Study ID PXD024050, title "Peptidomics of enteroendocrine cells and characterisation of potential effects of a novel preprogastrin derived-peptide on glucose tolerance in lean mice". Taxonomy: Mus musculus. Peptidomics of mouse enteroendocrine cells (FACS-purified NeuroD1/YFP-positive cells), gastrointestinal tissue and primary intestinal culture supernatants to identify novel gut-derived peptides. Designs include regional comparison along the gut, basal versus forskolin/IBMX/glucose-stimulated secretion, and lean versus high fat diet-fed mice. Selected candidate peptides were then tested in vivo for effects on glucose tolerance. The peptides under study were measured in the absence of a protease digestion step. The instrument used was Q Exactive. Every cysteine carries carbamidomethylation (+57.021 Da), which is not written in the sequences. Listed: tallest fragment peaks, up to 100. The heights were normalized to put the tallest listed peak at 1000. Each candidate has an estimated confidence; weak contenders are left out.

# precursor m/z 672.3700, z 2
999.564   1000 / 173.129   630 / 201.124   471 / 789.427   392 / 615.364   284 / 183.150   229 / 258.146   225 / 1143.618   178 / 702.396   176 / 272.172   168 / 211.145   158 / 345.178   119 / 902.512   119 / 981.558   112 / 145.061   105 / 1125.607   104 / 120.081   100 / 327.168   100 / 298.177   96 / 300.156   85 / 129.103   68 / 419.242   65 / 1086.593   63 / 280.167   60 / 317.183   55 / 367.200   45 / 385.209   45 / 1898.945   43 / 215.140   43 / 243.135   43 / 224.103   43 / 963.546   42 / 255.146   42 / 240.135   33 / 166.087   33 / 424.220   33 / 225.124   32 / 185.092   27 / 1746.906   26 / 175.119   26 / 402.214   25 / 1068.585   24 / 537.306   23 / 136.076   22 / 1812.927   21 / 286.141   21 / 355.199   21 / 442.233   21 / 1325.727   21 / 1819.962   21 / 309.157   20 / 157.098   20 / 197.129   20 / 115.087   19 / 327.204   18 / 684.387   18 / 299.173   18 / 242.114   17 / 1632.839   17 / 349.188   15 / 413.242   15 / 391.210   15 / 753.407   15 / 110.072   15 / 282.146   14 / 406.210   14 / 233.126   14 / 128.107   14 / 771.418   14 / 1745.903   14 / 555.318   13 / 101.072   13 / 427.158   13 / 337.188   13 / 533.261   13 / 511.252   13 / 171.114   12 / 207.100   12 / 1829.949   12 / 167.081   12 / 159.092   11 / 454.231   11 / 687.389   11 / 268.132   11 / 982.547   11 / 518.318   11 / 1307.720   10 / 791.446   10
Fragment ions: 175.119 [y1], 272.172 [y2], 419.242 [y3], 615.364 [y5], 702.396 [y6], 789.427 [y7], 902.512 [y8], 999.564 [y9], 1086.593 [y10], 1143.618 [y11], 201.124 [b2], 258.146 [b3], 345.178 [b4], 442.233 [b5], 555.318 [b6], 255.146 [y2-17], 402.214 [y3-17], 684.387 [y6-18], 771.418 [y7-18], 981.558 [y9-18], 982.547 [y9-17], 1068.585 [y10-18], 1125.607 [y11-18], 240.135 [b3-18], 327.168 [b4-18], 424.220 [b5-18], 537.306 [b6-18], 173.129 [a2], 317.183 [a4], 145.061 [int(GS)], 157.098 [int(SP-28)], 167.081 [int(SP-18)], 171.114 [int(LG)], 183.150 [int(PL-28)], 185.092 [int(SP)], 197.129 [int(PV)], 211.145 [int(PL)], 224.103 [int(GSP-18)], 242.114 [int(GSP)], 280.167 [int(SPL-18)], 298.177 [int(SPL)], 355.199 [int(LGSP)], 385.209 [int(SPLS)], 120.081 [immonium F]
Proposed peptides: {"SLGSPLSSPVFPR": "99%"}
Mods: none; Elemental formula: C61H98N16O18; Calculated mass: 1342.7245 Da; Explained intensity: 85%; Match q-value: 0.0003; Residues whose order the peaks leave open: S1-L2, P9-V10